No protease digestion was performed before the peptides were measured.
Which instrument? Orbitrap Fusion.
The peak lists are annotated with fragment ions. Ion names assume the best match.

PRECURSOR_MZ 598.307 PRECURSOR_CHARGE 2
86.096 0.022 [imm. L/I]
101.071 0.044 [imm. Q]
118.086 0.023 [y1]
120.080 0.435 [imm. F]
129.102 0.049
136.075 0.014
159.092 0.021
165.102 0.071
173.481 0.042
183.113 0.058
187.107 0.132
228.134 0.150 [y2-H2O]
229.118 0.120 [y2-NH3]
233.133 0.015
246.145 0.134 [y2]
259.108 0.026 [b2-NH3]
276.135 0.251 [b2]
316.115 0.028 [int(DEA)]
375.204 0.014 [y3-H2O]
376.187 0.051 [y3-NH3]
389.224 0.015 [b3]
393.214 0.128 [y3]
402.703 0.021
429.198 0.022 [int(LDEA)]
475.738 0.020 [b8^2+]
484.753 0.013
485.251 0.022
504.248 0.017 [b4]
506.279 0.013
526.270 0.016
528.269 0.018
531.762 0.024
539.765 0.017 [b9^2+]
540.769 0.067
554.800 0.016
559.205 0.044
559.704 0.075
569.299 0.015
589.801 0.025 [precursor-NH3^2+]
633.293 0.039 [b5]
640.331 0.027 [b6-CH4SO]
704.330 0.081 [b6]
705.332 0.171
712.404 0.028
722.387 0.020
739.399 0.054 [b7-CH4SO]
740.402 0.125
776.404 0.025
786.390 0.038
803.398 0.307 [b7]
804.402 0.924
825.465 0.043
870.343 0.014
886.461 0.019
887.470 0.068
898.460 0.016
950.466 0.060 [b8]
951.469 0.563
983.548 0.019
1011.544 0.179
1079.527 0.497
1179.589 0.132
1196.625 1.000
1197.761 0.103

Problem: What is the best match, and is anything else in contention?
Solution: KM(+15.99)LDEAVFQV [99%]

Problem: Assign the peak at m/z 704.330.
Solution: Ion b6 is the peak at m/z 704.330: the first 6 residues (KMLDEA), charge 1+.

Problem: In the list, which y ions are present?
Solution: y1, y2 and y3.

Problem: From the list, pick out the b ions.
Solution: b2, b3, b4, b5, b6, b7, b8 and b9.